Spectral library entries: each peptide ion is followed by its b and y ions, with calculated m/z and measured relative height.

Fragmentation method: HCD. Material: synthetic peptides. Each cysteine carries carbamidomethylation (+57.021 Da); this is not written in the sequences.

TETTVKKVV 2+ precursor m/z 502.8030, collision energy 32
118.086 / 160 "y1"; 217.155 / 140 "y2"; 231.098 / 1000 "b2"; 332.145 / 120 "b3"; 345.250 / 200 "y3"; 387.758 / 330 "y7++"; 433.193 / 30 "b4"; 444.263 / 220 "b8++"
452.279 / 100 "y8++"; 473.345 / 210 "y4"; 532.261 / 40 "b5"; 572.413 / 110 "y5"; 673.461 / 170 "y6"; 774.508 / 470 "y7"; 788.451 / 170 "b7"; 887.520 / 80 "b8"
903.551 / 30 "y8"

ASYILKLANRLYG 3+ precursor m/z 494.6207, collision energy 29
159.076 / 320 "b2"; 239.103 / 70 "y2"; 322.140 / 60 "b3"; 435.224 / 30 "b4"; 467.777 / 410 "y8++"; 508.288 / 30 "y4"; 524.319 / 710 "y9++"; 548.308 / 20 "b5"
565.838 / 20 "b10++"; 580.861 / 630 "y10++"; 622.331 / 160 "y5"; 662.393 / 1000 "y11++"; 693.368 / 430 "y6"; 705.909 / 580 "y12++"; 789.487 / 20 "b7"; 806.452 / 610 "y7"
934.547 / 260 "y8"; 1047.631 / 150 "y9"

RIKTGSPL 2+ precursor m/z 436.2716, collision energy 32
132.102 / 70 "y1"; 229.155 / 1000 "y2"; 270.192 / 30 "b2"; 316.187 / 40 "y3"; 322.198 / 40 "b6++"; 370.724 / 160 "b7++"; 398.287 / 40 "b3"; 499.335 / 20 "b4"
556.357 / 110 "b5"; 643.389 / 380 "b6"